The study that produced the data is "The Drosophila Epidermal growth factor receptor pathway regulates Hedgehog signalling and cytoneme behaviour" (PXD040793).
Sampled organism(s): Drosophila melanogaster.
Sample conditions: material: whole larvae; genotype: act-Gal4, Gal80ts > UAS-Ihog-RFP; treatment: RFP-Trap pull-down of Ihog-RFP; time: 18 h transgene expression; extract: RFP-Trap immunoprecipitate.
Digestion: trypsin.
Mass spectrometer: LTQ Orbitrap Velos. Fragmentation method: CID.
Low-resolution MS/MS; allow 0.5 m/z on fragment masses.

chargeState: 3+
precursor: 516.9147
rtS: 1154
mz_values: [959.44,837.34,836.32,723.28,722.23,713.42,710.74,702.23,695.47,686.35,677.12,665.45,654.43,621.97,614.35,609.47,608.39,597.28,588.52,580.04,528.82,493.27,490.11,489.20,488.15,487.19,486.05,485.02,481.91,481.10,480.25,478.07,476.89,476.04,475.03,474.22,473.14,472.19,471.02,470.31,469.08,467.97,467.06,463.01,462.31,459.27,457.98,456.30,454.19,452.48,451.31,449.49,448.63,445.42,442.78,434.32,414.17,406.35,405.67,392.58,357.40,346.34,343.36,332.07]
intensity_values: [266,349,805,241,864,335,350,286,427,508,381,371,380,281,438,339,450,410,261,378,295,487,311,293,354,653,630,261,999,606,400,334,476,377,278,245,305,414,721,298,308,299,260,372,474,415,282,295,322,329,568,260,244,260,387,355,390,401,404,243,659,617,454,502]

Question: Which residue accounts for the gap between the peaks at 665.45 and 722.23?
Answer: That is a gap of 56.78, so it matches glycine (G) (residue mass 57.02).

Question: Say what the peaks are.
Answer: {"y3": 346.34, "b6 2+": 357.40, "b7 2+": 414.17, "b8 2+": 442.78, "b4": 451.31, "y4": 493.27, "b10 2+": 528.82, "y5": 608.39, "b5": 614.35, "b12-H2O 2+": 621.97, "y6": 665.45, "y13 2+": 710.74, "b6": 713.42, "y7": 722.23, "y7 isotope": 723.28, "y8": 836.32, "y8 isotope": 837.34}

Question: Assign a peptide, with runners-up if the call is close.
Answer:
1. KANHYVNGGDFGNR | almost certain

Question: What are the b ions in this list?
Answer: b4, b5, b6, b7, b8 and b10.